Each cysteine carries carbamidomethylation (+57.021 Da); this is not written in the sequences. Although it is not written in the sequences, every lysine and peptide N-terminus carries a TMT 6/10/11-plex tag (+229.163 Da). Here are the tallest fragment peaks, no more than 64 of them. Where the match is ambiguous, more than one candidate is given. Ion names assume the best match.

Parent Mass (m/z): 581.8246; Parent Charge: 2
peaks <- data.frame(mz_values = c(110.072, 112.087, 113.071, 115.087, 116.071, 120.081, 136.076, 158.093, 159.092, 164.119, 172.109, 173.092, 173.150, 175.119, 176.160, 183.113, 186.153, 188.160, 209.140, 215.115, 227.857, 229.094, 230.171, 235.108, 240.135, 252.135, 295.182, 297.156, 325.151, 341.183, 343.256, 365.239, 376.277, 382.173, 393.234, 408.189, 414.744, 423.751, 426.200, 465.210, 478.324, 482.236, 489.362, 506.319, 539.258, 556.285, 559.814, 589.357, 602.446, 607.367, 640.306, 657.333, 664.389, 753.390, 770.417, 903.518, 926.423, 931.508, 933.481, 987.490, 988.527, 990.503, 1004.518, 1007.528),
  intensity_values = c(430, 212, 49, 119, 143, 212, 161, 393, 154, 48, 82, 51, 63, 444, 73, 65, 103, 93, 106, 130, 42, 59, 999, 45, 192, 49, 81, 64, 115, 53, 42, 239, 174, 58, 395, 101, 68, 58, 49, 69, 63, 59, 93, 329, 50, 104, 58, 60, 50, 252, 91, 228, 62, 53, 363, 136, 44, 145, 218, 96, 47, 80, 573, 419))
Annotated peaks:
  175.119 y1 +R
  556.285 y6
  657.333 y7 +T
  770.417 y8 +L
  393.234 b1 +Y
  506.319 b2 +L
  607.367 b3 +T
  664.389 b4 +G
  931.508 b7 +D(-h2o)LG
  988.527 b8 +G
  158.093 y1-NH3
  215.115 y2-NH3
  482.236 y5-NH3
  539.258 y6-NH3
  640.306 y7-NH3
  753.390 y8-NH3
  589.357 b3-H2O
  365.239 a1
  478.324 a2
  903.518 a7
  325.151 int GD(-h2o)LG
  112.087 immonium R-NH3
  136.076 immonium Y
  230.171 whole tag
Top hit: YLTGD(-h2o)LGGR - 0.85
Theoretical neutral mass: 1161.6345 Da
Error: +0.1 ppm
Bond coverage: 6 of 8
Species: Drosophila melanogaster
Neutral mass: 1161.635 Da

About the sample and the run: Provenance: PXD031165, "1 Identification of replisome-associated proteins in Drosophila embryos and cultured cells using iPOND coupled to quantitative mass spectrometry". The material is from Drosophila melanogaster. Proteolysis was carried out with trypsin. Ions fragmented via HCD.